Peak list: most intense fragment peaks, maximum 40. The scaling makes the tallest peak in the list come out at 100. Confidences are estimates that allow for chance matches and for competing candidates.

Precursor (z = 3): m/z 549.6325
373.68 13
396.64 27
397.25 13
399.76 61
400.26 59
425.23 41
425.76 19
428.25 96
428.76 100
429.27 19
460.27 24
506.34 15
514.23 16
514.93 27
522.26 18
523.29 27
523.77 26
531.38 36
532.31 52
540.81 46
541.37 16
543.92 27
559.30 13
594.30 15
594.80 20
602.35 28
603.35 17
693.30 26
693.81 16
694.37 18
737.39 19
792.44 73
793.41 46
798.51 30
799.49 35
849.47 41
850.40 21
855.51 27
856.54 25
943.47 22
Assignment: [+304.2071]-SEDGVGPVAAWVR
Confidence: very strong
Molecular formula: C67[13C]7H116N18[15N]2O22; Mass error: +0.5 ppm; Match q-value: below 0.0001; From protein: Urease accessory protein UreG (ureG, A0A291Q0X2); Residues: 205-217; Measured neutral mass: 1645.876 Da
Fragment ions: 428.25 is y8++ | 792.44 is b5 | 399.76 is y7++ | 793.41 is b5 13C | 849.47 is b6 | 425.23 is b6++ | 531.38 is y4 | 798.51 is y7 | 602.35 is y5 | 543.92 is parent-H2O+++ | 855.51 is y8 | 523.29 is b8++ | 693.30 is b4 | 460.27 is y3 | 850.40 is b6 13C | 594.80 is b10++ | 506.34 is y10++

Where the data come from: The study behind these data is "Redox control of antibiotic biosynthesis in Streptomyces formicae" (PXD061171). Sample: Streptomyces formicae. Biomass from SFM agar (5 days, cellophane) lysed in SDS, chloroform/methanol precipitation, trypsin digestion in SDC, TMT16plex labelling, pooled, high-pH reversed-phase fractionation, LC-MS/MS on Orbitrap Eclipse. Cleavage enzyme: trypsin. Measured on Orbitrap Eclipse (CID). Fragments were measured at unit resolution, so match them within 0.5 m/z.